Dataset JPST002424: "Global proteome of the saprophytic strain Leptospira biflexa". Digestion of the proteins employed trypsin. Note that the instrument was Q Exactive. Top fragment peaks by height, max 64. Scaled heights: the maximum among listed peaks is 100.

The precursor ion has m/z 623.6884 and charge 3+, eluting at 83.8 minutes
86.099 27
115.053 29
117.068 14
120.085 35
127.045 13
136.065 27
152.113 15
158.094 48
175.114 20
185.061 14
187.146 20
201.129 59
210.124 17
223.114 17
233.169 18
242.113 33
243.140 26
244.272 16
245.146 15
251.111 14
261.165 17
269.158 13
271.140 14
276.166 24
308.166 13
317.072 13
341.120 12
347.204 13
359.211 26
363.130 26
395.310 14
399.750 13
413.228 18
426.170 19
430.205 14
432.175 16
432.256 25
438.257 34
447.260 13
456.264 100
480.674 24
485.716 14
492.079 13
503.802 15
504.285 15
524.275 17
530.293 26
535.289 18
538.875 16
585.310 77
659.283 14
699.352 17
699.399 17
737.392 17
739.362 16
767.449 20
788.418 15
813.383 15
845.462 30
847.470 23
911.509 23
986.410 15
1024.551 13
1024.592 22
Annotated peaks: 359.211 is y3 +PSR, 456.264 is y4 +P, 585.310 is y5 +E, 845.462 is y7 +FI, 530.293 is y9(2+) +TI, 911.509 is b8, 1024.592 is b9 +I, 158.094 is y1-NH3, 438.257 is y4-H2O, 447.260 is b8-H2O(2+), 503.802 is b9-H2O(2+), 504.285 is b9-NH3(2+), 86.099 is imm(L/I), 120.085 is imm(F)
Best candidate: QLRPESVTIFIEPPSR 0.90
PTMs: none; Elemental formula: C84H137N23O25; Monoisotopic mass: 1868.0156 Da; Mass error: +14.8 ppm; Share of listed intensity explained: 35%; Cleavages seen: 6 of 15; Measured neutral mass: 1868.043 Da; Stretches of unproven order: Q1-V7, F10-I11, P14-R16